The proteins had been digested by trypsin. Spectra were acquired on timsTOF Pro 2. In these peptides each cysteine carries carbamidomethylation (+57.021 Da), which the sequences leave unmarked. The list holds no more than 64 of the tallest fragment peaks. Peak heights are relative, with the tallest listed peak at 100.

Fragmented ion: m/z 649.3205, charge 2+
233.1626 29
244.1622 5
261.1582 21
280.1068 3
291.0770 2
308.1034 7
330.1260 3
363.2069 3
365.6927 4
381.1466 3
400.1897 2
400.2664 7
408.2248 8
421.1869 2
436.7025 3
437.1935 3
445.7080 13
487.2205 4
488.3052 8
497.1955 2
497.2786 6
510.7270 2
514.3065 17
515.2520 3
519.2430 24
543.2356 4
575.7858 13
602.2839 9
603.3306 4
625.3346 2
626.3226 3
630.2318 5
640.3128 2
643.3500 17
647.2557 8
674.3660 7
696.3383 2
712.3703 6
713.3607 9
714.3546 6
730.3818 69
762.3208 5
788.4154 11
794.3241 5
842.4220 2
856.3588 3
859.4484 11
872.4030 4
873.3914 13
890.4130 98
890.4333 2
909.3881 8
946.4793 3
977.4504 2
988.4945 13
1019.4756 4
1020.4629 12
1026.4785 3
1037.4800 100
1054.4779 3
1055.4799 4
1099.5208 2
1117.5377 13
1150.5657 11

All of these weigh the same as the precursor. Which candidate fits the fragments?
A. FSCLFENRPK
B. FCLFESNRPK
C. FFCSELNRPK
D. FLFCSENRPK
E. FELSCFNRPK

It's D: FLFCSENRPK.

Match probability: 99%
Fragment assignments: y2 (244.1622), y3 (400.2664), y4 (514.3065), y5 (643.3500), y6 (730.3818), y6(2+) (365.6927), y7 (890.4130), y7(2+) (445.7080), y8 (1037.4800), y8(2+) (519.2430), y9 (1150.5657), y9(2+) (575.7858), b2 (261.1582), b3 (408.2248), b8 (1054.4779), y4-17 (497.2786), y5-18 (625.3346), y5-17 (626.3226), y6-18 (712.3703), y6-17 (713.3607), y7-18 (872.4030), y7-17 (873.3914), y7-18(2+) (436.7025), y7-17(2+) (437.1935), y8-18 (1019.4756), y8-17 (1020.4629), y8-17(2+) (510.7270), a2 (233.1626), a8 (1026.4785), p-18(2+) (640.3128), internal-FC (308.1034), internal-ENR (400.1897), internal-LFC (421.1869), internal-SENR (487.2205)